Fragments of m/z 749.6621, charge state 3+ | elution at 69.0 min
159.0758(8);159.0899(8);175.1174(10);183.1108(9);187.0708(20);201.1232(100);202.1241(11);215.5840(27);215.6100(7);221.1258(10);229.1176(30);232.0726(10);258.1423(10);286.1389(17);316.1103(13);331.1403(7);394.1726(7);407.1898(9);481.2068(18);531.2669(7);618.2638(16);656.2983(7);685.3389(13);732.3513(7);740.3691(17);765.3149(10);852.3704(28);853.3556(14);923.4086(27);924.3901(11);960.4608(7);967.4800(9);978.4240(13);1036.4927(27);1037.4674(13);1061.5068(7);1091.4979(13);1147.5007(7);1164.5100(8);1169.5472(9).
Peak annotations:
m/z 394.1726: y3
m/z 481.2068: y4
m/z 618.2638: y5
m/z 852.3704: y7
m/z 923.4086: y8
m/z 1036.4927: y9
m/z 656.2983: y11(2+)
m/z 229.1176: b2
m/z 286.1389: b3
m/z 1147.5007: y10-NH3
m/z 201.1232: a2
m/z 258.1423: a3
m/z 159.0758: internal AS
m/z 187.0708: internal GE
m/z 316.1103: internal GEE
m/z 202.1241: a2 iso1
Sequences that fit:
#1 DLGEEYNDFQLASFHSC(cam)SK, 99%
Elemental formula: C97H139N25O35S; Monoisotopic mass: 2245.9586 Da; Precursor mass error: +2.6 ppm; Matched intensity: 57%; Cleavages seen: 9 of 18; Observed mass: 2245.964 Da; Residues whose order the peaks leave open: D1-L2, E4-D8, F9-Q10, S13-F14, C17-K19

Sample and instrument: Digest: trypsin. Instrument = Q Exactive HF-X; fragmentation = HCD.